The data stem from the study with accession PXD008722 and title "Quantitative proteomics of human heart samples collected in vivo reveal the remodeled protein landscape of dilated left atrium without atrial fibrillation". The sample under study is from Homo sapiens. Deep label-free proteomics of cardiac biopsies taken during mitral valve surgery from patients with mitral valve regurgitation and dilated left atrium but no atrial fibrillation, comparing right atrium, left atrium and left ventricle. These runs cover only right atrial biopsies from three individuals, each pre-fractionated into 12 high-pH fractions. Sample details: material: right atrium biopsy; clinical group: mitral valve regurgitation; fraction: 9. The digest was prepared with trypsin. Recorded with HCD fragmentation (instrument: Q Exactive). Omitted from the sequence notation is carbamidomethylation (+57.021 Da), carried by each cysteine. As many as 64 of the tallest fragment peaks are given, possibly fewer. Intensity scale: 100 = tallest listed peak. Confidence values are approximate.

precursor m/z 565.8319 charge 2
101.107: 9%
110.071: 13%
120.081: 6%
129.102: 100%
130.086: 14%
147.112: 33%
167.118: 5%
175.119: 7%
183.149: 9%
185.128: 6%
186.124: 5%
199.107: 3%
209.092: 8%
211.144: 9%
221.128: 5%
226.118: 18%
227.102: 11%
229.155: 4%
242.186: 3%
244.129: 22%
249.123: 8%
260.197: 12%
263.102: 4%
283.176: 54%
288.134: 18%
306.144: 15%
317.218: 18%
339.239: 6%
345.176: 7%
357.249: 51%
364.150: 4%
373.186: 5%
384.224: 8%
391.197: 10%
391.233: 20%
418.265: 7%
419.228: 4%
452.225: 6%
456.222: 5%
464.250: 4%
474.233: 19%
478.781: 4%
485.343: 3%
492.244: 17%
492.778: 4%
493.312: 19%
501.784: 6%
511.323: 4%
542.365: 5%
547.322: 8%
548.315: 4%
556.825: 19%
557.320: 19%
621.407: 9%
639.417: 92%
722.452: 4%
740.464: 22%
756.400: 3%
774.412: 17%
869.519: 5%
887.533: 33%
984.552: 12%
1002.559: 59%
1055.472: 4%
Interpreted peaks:
  129.102 y_1-H2O
  639.417 y_6
  1002.559 y_9
  283.176 int PGK
  357.249 y_3
  147.112 y_1
  887.533 y_8
  740.464 y_7
  244.129 b_2
  557.320 precursor-NH3++
  474.233 b_4-H2O
  493.312 int PGKPL
  556.825 precursor-H2O++
  226.118 b_2-H2O
  492.244 b_4
  774.412 b_7
  130.086 y_1-NH3
  984.552 b_9
  260.197 y_2
  227.102 b_2-NH3
  391.197 b_3
  211.144 int PL
  183.149 int PL-CO
  101.107 a_1
  249.123 int FT
  384.224 int TPGK
  339.239 y_3-H2O
  120.081 imm F
  501.784 y_9++
  542.365 y_5
  373.186 b_3-H2O
  186.124 int GK
  869.519 y_8-H2O
  221.128 int FT-CO
  263.102 int DF
  492.778 b_9++
  364.150 int DFT
  722.452 y_7-H2O
  464.250 a_4
  485.343 y_4
  756.400 b_7-H2O
  199.107 int TP
  242.186 y_2-H2O
First choice: KDFTPGKPLK [0.99]
Chemical formula: C53H87N13O14 | Calculated monoisotopic mass: 1129.6495 Da | Error: -0.3 ppm | Explained intensity: 81% | Cleavages seen: 9 of 9 | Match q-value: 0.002 | Taxon: Homo sapiens | Residues the ladder does not order: none